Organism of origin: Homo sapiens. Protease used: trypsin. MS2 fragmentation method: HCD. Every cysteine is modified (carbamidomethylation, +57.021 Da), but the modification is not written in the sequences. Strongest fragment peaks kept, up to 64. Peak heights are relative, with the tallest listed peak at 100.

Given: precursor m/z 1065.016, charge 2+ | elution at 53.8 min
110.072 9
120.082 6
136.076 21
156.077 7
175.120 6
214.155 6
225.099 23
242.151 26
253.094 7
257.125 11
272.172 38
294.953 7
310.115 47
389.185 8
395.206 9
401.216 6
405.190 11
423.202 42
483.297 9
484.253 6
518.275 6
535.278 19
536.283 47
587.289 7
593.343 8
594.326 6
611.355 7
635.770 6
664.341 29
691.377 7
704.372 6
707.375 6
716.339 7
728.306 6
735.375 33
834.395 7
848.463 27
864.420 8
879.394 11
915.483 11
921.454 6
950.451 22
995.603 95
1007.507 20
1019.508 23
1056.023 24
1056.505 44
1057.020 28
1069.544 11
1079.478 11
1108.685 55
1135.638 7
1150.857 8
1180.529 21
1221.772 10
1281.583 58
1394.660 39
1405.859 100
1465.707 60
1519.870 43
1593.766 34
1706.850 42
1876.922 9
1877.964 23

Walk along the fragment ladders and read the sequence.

The 2+ precursor ion, m/z 1065.016, has neutral mass 2128.017 Da.

y ladder (C-terminus first), start = water + proton (19.018):
y1 175.120: +156.102 = R
y2 272.172: +97.052 = P
y3 401.216: +129.044 = E
y4 587.289: +186.073 = W
y5 716.339: +129.050 = E
y6 879.394: +163.055 = Y
y7 950.451: +71.057 = A
y8 1079.478: +129.027 = E
y9 1180.529: +101.051 = T
y10 1281.583: +101.054 = T
y11 1394.660: +113.077 = L/I
y12 1465.707: +71.047 = A
y13 1593.766: +128.059 = Q
y14 1706.850: +113.084 = L/I
Subtract the last y ion from the whole peptide (MH+): 422.17 = a stretch that the mass alone does not identify

Starting from a proton (1.007), the b series reads from the N-terminus:
b2 253.094: +252.087 = a gap that could be D + H
b3 310.115: +57.021 = G
b4 423.202: +113.087 = L/I
b5 536.283: +113.081 = L/I
b6 664.341: +128.058 = Q
b7 735.375: +71.034 = A
b8 848.463: +113.088 = L/I

Sequence with mass gaps: <gap 252.087>GLLQALTTEAYEWEPR. Mass does not tell L from I, so L stands for either.

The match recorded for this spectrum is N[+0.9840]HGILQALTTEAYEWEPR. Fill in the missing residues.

N[+0.9840]H accounts for the 252.087 gap (calc. 252.086).
Whole peptide: calculated 2128.023 Da, measured 2128.017.

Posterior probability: 0.90
Peak assignments:
110.07 Imm-H
136.08 Imm-Y
175.12 y1
214.16 LQ-CO internal
225.10 a2
242.15 LQ internal
253.09 b2
272.17 y2
310.12 b3
395.21 a4
401.22 y3
405.19 b4-H2O
423.20 b4
518.28 b5-H2O
536.28 b5
587.29 y4
664.34 b6
716.34 y5
735.38 b7
848.46 b8
879.39 y6
950.45 y7
1007.51 y17++
1056.02 precursor-H2O++
1056.51 precursor-NH3++
1079.48 y8
1180.53 y9
1281.58 y10
1394.66 y11
1465.71 y12
1593.77 y13
1706.85 y14
1876.92 y16